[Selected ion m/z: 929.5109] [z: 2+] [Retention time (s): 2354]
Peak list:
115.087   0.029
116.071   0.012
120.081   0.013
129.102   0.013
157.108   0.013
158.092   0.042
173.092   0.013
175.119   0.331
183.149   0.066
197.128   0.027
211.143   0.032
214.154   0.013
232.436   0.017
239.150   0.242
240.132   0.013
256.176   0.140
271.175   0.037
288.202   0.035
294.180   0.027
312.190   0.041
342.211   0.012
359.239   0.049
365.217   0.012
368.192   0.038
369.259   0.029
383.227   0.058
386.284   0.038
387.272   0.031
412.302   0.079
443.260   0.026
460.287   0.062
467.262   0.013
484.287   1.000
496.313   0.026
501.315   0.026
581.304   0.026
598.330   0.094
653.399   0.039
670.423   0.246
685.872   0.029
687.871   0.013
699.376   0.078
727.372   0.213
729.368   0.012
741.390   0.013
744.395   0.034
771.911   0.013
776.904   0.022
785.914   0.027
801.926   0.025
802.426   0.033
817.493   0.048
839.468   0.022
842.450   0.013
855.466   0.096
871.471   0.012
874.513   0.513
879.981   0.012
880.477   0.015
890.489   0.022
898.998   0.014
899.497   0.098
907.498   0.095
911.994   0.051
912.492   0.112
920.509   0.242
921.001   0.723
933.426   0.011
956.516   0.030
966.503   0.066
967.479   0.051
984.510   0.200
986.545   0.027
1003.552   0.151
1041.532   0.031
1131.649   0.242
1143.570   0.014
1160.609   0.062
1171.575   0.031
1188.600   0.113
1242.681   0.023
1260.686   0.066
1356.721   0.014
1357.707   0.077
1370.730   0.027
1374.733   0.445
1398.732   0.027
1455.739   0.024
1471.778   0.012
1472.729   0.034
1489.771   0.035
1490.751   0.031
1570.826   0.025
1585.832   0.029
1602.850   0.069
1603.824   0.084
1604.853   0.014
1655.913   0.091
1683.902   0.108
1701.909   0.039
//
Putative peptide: VRLDNEKEGFPITAIR
Certainty: near certain, 99%
Modified residues: none
Molecular formula: C82H136N24O25
Calculated mass: 1857.0108 Da
Intensity explained: 86%
Order taken from the database: P11-I12
Ions assigned:
  120.081 imm(F)
  157.108 y1-H2O
  158.092 y1-NH3
  173.092 TA internal
  175.119 y1
  183.149 PI-CO internal
  211.143 PI internal
  239.150 b2-NH3
  256.176 b2
  271.175 y2-NH3
  288.202 y2
  294.180 PIT-H2O internal
  312.190 PIT internal
  342.211 y3-NH3
  359.239 y3
  369.259 b3
  383.227 PITA internal
  443.260 y4-NH3
  460.287 y4
  467.262 b4-NH3
  484.287 b4
  496.313 PITAI internal
  581.304 b5-NH3
  598.330 b5
  653.399 y6-NH3
  670.423 y6
  687.871 y12++
  699.376 a6
  727.372 b6
  741.390 b13-H2O++
  776.904 b14-H2O++
  785.914 b14++
  801.926 y14++
  802.426 y14++ isotope
  817.493 y7
  842.450 b15++
  855.466 b7
  871.471 y15-NH3++
  874.513 y8
  879.981 y15++
  880.477 y15++ isotope
  920.509 prec-H2O++
  921.001 prec-NH3++
  956.516 a8
  966.503 b8-H2O
  967.479 b8-NH3
  984.510 b8
  1003.552 y9
  1041.532 b9
  1131.649 y10
  1160.609 a10
  1171.575 b10-NH3
  1188.600 b10
  1242.681 y11-H2O
  1260.686 y11
  1356.721 y12-H2O
  1357.707 y12-NH3
  1370.730 a12
  1374.733 y12
  1398.732 b12
  1472.729 y13-NH3
  1489.771 y13
  1570.826 b14
  1585.832 y14-NH3
  1602.850 y14
  1655.913 a15
  1683.902 b15

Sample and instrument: The specimen is from Homo sapiens. Protease: trypsin. Fragmented by HCD.